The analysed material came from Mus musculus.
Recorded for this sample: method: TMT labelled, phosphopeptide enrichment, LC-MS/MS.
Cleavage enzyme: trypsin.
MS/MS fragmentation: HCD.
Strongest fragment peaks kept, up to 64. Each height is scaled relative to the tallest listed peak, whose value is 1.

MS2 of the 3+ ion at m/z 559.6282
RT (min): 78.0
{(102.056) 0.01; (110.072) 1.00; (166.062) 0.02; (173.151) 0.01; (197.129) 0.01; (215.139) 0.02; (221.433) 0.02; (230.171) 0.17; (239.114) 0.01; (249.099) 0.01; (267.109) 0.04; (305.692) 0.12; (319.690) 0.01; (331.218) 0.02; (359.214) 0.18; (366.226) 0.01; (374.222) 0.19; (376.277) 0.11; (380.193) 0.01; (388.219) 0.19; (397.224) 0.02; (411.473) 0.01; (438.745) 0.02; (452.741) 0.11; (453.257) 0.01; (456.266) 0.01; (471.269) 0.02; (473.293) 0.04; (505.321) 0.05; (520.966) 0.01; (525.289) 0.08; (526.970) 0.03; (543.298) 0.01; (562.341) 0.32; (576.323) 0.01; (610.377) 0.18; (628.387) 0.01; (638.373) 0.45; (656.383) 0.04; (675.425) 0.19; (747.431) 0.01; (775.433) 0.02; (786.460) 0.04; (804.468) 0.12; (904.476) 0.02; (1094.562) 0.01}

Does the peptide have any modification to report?
Yes, report a TMT 6/10/11-plex tag on the N-terminus, phosphorylation on S3 and a TMT 6/10/11-plex tag on K10.

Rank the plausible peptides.
[TMT6plex]-EPS[Phospho]LHEIGEK[TMT6plex] [almost certain, 99%]

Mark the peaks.
110.072 (Imm-H) | 638.373 (b4-98) | 562.341 (y3) | 388.219 (b5-98^2+) | 675.425 (y4) | 359.214 (b1) | 230.171 (tag ion) | 804.468 (y5) | 376.277 (y1) | 452.741 (b6-98^2+) | 525.289 (b3-98) | 505.321 (y2) | 267.109 (int. HE) | 786.460 (y5-18) | 526.970 (p-98^3+) | 904.476 (b6-98) | 331.218 (a1) | 471.269 (y6^2+) | 775.433 (b5-98) | 102.056 (Imm-E) | 380.193 (int. LHE) | 249.099 (int. HE-18) | 456.266 (b2) | 239.114 (int. HE-28)